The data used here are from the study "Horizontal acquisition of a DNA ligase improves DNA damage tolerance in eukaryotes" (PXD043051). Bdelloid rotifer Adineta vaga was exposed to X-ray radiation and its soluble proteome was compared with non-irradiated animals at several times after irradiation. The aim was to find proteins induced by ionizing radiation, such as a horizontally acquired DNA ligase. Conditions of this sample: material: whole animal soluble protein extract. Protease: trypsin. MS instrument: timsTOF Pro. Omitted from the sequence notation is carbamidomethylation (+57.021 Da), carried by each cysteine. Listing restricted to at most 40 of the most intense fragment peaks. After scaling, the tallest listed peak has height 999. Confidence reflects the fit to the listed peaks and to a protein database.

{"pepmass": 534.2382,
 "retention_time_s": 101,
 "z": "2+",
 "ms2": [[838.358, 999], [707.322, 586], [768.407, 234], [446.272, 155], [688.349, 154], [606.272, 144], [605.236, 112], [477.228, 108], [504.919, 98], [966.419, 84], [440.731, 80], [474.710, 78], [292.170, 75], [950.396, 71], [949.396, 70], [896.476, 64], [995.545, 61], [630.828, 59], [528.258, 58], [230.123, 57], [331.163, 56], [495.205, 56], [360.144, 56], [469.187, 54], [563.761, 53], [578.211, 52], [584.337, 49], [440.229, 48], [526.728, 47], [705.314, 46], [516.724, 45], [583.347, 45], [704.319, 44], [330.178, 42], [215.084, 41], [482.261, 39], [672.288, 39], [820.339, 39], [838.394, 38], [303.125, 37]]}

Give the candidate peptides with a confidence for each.
#1 TQMTEESNK (99%)

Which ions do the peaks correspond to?
330.178 y3-H2O+
331.163 y3-NH3+
474.710 y8-H2O++
477.228 y4+
606.272 y5+
707.322 y6+
838.358 y7+
949.396 y8-NH3+
950.396 y8-NH3+ M+1
966.419 y8+

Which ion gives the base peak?
The ion y7+ gives the peak at m/z 838.358; it corresponds to the last 7 residues (MTEESNK), charge 1+.

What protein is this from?
V-type proton ATPase subunit G (EDS130_LOCUS32187, A0A815FWZ3, Adineta ricciae), residues 66 to 74; number of other genes with the same peptide: 2.

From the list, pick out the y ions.
y4, y5, y6, y7 and y8.